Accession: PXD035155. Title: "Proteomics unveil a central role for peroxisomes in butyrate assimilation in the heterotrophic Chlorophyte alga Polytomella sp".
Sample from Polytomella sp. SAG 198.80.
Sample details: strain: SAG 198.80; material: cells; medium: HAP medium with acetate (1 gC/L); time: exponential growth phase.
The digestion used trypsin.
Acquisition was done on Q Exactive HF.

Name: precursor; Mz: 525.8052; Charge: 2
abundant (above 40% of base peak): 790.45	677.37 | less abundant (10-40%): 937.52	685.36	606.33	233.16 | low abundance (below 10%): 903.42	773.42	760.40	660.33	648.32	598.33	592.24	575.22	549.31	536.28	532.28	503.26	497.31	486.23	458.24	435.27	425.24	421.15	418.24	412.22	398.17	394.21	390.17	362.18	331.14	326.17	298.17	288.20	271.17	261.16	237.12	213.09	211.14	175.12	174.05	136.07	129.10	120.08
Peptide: IFLAGNFIR (99%)
Matched intensity: 77% | Bond coverage: 8 of 8 | Protein: RNA polymerase II-associated protein 3 (PPAR00522_LOCUS19014, A0A7S0VJ50) | Location: 449-457
Fragment annotation: {"y1": 175.12, "y2": 288.20, "y3": 435.27, "y4": 549.31, "y5": 606.33, "y6": 677.37, "y7": 790.45, "y8": 937.52, "b2": 261.16, "y2-NH3": 271.17, "y3-NH3": 418.24, "y7-NH3": 773.42, "b6-H2O": 598.33, "a2": 233.16, "imm F": 120.08}